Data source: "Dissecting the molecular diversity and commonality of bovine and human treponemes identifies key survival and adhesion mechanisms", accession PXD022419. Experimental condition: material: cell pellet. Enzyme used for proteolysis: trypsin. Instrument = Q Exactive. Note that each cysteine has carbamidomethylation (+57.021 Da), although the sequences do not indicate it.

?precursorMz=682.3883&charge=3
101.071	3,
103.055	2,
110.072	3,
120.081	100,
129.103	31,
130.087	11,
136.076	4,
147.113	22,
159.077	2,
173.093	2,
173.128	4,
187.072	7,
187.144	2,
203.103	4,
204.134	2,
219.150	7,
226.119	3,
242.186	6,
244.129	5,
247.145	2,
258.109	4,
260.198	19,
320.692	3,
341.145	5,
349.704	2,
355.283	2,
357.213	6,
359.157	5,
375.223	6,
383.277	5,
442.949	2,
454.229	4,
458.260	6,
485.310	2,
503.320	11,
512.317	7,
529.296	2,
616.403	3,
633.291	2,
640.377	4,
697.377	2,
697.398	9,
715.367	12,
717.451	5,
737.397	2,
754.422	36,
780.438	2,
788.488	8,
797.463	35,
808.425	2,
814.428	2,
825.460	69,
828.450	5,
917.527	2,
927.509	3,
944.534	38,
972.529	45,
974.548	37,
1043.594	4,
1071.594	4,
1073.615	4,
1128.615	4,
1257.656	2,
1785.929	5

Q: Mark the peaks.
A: y1 +K (147.11), y2 +I (260.20), y3 +D (375.22), y4 +K (503.32), y5 +I (616.40), y6 +T (717.45), y7 +A (788.49), y8 +E (917.53), y9 +G (974.55), y10 +V (1073.62), b3 +RLI (383.28), b4 +E (512.32), b5 +Q (640.38), b5²⁺ (320.69), b6 +G (697.40), b7 +G (754.42), b8 +A (825.46), b9 +F (972.53), b10 +V (1071.59), b11 +G (1128.62), b12 +E (1257.66), b14²⁺ +AT (715.37), b17 +IKD (1785.93), y1-H2O (129.10), y1-NH3 (130.09), y2-H2O (242.19), y3-H2O (357.21), y4-H2O (485.31), b7-NH3 (737.40), b8-NH3 (808.43), a3 (355.28), a8 (797.46), a9 (944.53), a10 (1043.59), int. GE-CO (159.08), int. AT (173.09), int. GE (187.07), int. FV-CO (219.15), int. KD (244.13), int. FV (247.15), int. EQ (258.11), int. GEAT (359.16), int. TIKD (458.26), Q immonium (101.07), F immonium (120.08)

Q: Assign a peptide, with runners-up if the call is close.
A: RLIEQGGAFVGEATIKDIK (99%)